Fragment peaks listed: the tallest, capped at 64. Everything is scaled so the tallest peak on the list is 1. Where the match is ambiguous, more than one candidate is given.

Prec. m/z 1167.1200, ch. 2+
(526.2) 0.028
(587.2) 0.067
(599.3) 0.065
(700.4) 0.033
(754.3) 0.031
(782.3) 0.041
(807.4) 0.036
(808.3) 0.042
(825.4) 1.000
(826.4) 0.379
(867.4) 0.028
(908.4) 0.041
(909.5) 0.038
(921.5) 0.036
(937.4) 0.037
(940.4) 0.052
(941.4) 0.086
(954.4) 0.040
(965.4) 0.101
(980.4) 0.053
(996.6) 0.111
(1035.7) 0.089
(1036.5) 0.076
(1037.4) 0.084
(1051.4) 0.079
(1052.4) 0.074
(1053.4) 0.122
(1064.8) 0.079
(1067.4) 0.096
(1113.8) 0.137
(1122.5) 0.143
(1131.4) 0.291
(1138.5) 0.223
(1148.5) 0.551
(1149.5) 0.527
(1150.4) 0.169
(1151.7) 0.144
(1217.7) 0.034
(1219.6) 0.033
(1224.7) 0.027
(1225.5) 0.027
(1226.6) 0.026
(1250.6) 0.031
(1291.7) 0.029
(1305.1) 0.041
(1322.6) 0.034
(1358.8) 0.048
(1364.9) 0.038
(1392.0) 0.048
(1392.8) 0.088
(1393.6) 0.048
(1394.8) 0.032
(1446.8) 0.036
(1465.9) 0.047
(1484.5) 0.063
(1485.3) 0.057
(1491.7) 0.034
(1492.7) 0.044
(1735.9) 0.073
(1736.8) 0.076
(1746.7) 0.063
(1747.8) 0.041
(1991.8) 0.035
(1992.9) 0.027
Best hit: AAQAPSSFQLLYDLKLPVEDK
Confidence in the match: 90%
Could also be: none
Molecular formula: C107H169N25O33
Theoretical neutral mass: 2332.2315 Da
Precursor mass error: -2.6 ppm
Explained intensity: 16%
Bonds covered: 7 of 20
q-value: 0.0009
Protein match: C-1-tetrahydrofolate synthase, cytoplasmic (MTHFD1, P11586)
Position in protein: 805-825
Organism: Homo sapiens
Residues whose order the peaks leave open: A2-A4, P5-S6, S7-L11, Y12-D13, L14-K15, P17-K21
Annotated peaks: 1131.4: y(20)^2 | 1122.5: y(20)-H2O^2 | 996.6: y(17)^2 | 1392.8: b(13) | 941.4: y(8) | 587.2: y(5) | 1746.7: b(16) | 1393.6: b(13) M+1 | 1747.8: b(16) M+1 | 1219.6: y(10) | 700.4: y(6) | 526.2: b(6)

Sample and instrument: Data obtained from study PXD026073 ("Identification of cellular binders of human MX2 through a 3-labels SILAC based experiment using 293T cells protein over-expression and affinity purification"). This one is from Homo sapiens. Conditions of this sample: strain: 293T; material: cell lysate; extract: streptavidin affinity purification. The peptides come from proteins digested with trypsin. Measured on LTQ Orbitrap Velos. The fragment scans are low resolution (about ±0.5 m/z).